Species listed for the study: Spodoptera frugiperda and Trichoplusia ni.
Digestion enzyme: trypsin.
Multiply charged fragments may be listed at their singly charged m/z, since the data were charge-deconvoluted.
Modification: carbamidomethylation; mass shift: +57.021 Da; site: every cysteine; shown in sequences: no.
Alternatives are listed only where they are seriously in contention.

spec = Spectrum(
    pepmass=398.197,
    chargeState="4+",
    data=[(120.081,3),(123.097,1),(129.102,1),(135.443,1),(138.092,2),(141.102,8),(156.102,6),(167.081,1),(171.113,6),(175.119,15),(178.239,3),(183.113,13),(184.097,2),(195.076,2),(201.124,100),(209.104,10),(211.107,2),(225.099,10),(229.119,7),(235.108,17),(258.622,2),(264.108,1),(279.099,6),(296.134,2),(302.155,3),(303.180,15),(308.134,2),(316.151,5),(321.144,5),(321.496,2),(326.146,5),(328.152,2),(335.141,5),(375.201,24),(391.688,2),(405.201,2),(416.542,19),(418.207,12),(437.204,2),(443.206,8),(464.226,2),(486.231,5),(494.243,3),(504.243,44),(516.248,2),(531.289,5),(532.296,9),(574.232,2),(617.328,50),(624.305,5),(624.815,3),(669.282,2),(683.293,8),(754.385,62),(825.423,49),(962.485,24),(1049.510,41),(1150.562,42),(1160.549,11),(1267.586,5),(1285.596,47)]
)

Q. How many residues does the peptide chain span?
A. Number of residues: 14.

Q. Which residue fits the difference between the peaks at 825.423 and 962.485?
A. A difference of 137.062 is observed; it matches histidine (H), residue mass 137.059.

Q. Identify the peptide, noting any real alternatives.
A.
- DLNPTSHAHLEAER 0.99

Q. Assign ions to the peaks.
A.
y1	175.119
y3	375.201
y4	504.243
y5	617.328
y6	754.385
y7	825.423
y8	962.485
y8+++	321.496
y9	1049.510
y10	1150.562
y11++	624.305
y11+++	416.542
b2	229.119
y4-H2O	486.231
y9-H2O++	516.248
b2-H2O	211.107
a2	201.124
HA internal	209.104
SH internal	225.099
SHA internal	296.134
TSH-H2O internal	308.134
TSH internal	326.146

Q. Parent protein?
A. SFRICE_000837 (SFRICE_000837, A0A2H1VKX4, Spodoptera frugiperda), residues 387 to 400 (other genes whose proteins hold it: 2).